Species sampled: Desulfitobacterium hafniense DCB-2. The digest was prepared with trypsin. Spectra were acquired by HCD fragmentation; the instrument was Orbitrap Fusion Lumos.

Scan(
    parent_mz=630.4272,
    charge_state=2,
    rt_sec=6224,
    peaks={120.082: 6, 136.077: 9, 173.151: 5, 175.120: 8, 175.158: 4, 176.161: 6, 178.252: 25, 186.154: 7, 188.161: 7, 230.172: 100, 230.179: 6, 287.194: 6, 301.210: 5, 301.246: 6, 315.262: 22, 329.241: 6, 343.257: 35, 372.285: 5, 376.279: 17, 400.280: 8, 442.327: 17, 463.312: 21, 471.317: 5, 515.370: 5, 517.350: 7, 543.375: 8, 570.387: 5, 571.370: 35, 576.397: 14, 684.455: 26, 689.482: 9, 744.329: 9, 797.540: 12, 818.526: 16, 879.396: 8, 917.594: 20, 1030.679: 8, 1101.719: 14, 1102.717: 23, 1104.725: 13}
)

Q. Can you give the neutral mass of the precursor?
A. Neutral mass: 1258.840 Da; formula: (m/z − 1.00728) × 2.

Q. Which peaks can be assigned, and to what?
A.
376.28: y1+
463.31: y2+
576.40: y3+
689.48: y4+
818.53: y5+
917.59: y6+
343.26: b1+
442.33: b2+
571.37: b3+
684.46: b4+
797.54: b5+
315.26: a1+
543.38: a3+
230.17: cleaved tag

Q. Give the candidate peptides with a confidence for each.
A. {"[+229.1629]-LVELLSK[+229.1629]": "99%"}

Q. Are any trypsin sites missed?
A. No site was missed.

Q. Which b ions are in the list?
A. b1, b2, b3, b4 and b5.

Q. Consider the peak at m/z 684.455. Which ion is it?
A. Identity of m/z 684.455: b4+ - the first 4 residues (LVEL), charge 1+.

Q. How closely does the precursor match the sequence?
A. The expected m/z is 630.4206, making the error +10.5 ppm.